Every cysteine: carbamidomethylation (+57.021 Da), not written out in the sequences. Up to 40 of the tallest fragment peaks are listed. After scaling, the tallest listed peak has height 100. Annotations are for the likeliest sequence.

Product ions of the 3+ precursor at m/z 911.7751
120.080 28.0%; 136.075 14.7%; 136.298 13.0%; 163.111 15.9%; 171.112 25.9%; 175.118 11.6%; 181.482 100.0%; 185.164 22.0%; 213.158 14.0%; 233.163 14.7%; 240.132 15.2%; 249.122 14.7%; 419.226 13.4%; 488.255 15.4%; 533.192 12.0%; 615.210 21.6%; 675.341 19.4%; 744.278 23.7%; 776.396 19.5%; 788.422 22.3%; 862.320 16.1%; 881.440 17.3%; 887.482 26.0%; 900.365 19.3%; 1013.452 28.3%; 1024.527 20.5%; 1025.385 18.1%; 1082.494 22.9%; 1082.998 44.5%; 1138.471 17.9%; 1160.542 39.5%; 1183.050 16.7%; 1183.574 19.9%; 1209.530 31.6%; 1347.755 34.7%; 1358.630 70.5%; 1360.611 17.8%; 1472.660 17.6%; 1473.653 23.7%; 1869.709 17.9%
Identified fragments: 1358.63 = y11, 1160.54 = y9, 1013.45 = y8, 120.08 = F immonium, 887.48 = b8, 1473.65 = y12 iso1, 788.42 = b7, 185.16 = a2, 900.37 = y7, 1472.66 = y12, 488.26 = y4, 213.16 = b2
ID: LVGEFLEVTCINPTFICDHPQIM
Confidence in the match: probable, 90%
Mods: only the fixed ones | Molecular formula: C122H189N29O36S3 | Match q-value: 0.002 | Specificity: one end was not made by the enzyme | Stretches of unproven order: L1-V2, G3-E7, T9-I11, P13-T14, C17-H19, P20-M23

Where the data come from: Sample: Homo sapiens. Sample details: strain: HEK293T; material: cells; genotype: overexpression of FLAG-tagged LARS; extract: anti-FLAG affinity purification, in-gel digest of LARS band. Protease: trypsin. Mass spectrometer used: Orbitrap Eclipse.